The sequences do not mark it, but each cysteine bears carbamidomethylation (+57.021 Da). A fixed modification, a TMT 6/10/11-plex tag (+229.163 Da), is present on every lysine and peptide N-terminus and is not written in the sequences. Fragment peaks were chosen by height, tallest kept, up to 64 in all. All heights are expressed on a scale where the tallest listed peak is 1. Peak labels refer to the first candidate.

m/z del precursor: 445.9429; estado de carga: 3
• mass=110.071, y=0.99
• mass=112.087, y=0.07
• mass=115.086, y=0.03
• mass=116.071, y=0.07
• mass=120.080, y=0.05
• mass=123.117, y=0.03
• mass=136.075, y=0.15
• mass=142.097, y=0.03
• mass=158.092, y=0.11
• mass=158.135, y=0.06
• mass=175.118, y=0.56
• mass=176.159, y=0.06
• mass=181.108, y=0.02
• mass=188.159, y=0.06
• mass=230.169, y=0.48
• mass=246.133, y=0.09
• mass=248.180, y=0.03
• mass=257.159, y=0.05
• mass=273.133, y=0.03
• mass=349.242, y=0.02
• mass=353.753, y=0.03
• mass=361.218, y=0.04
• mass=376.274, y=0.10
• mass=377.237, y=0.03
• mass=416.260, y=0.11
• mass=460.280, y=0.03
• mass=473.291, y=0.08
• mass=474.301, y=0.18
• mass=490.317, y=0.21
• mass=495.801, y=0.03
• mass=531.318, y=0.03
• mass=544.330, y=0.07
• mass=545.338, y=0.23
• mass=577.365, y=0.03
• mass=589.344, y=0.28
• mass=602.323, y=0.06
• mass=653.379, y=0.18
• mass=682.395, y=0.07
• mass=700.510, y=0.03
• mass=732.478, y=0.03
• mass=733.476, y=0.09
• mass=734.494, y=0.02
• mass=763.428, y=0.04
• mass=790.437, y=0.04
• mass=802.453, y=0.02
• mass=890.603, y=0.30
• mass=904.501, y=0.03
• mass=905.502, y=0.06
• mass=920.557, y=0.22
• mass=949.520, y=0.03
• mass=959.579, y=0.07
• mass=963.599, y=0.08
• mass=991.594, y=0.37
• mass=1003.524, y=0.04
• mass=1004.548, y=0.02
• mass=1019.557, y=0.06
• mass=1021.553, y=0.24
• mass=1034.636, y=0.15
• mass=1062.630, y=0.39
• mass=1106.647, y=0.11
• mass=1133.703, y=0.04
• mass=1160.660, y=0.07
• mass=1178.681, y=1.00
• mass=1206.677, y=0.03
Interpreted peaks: R-NH3 immonium at 112.087; F immonium at 120.080; y1-NH3 at 158.092; y1 at 175.118; cleaved tag at 230.169; y2-NH3 at 257.159; a1 at 349.242; b1 at 377.237; y4 at 416.260; internal KGE at 544.330; y6 at 602.323; b2 at 734.494; b4 at 920.557; y7 at 959.579; a5 at 963.599; b5 at 991.594; a6 at 1034.636; b6 at 1062.630
Interpretation: FKGEAAVR (confident)
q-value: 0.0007
Protein: Importin-5 (NEMVEDRAFT_v1g235624, A7SKV7)
Protein's organism: Nematostella vectensis
Order taken from the database: G3-E4

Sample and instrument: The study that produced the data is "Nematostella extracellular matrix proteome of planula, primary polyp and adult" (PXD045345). The sample derives from Nematostella vectensis. Sample details: material: decellularized mesoglea (extracellular matrix). The sample was digested using trypsin. Which instrument? Q Exactive.